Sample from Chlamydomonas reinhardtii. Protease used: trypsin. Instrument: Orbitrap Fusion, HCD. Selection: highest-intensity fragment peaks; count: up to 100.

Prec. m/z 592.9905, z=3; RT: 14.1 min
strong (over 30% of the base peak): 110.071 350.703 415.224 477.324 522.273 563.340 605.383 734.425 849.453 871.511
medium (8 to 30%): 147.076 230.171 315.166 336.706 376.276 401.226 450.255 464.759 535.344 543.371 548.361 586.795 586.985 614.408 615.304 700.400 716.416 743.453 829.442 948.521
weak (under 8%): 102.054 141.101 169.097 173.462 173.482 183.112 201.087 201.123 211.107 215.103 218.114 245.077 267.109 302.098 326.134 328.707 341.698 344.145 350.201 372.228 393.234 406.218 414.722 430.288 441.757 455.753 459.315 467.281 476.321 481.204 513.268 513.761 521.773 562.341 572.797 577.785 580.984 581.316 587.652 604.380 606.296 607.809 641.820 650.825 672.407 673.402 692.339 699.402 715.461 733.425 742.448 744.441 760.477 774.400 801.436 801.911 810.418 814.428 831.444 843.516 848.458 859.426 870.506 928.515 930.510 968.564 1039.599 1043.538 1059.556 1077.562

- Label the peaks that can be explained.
  y1 = 376.276, y2 = 477.324, y3 = 548.361, y4 = 605.383, y5 = 734.425, y6 = 849.453, y7 = 948.521, y8 = 1077.562, b1 = 393.234, b2 = 450.255, b3 = 563.340, b4 = 700.400, b4++ = 350.703, b5 = 829.442, b5++ = 415.224, b6 = 928.515, b6++ = 464.759, b7 = 1043.538, b7++ = 522.273, b8++ = 586.795, b9++ = 615.304, b10++ = 650.825, y2-H2O = 459.315, y5-H2O = 716.416, y6-H2O = 831.444, y7-H2O = 930.510, y8-H2O = 1059.556, b4-H2O++ = 341.698, b5-H2O++ = 406.218, b6-H2O++ = 455.753, b7-H2O++ = 513.268, b8-H2O++ = 577.785, b9-H2O++ = 606.296, b10-H2O++ = 641.820, b11-H2O++ = 692.339, a3 = 535.344, a4 = 672.407, p-H2O+++ = 586.985, internal VD = 215.103, internal DE = 245.077, internal HE = 267.109, internal DEG = 302.098, internal EVD-H2O = 326.134, internal EVD = 344.145, internal HEVD = 481.204, imm. E = 102.054, imm. H = 110.071, intact tag = 230.171

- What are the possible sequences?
  #1 [TMT6plex]-YGLHEVDEGATK[TMT6plex] - 99%

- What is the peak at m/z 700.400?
  m/z 700.400, ion b4, the first 4 residues (YGLH), charge 1+.

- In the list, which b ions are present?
  b1, b2, b3, b4, b5, b6, b7, b8, b9 and b10.

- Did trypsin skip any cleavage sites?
  Count: 0.

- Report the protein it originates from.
  Uncharacterized protein (CHLRE_12g546600v5, A8IYA1), residues 139 to 150; number of other genes with the same peptide: 1.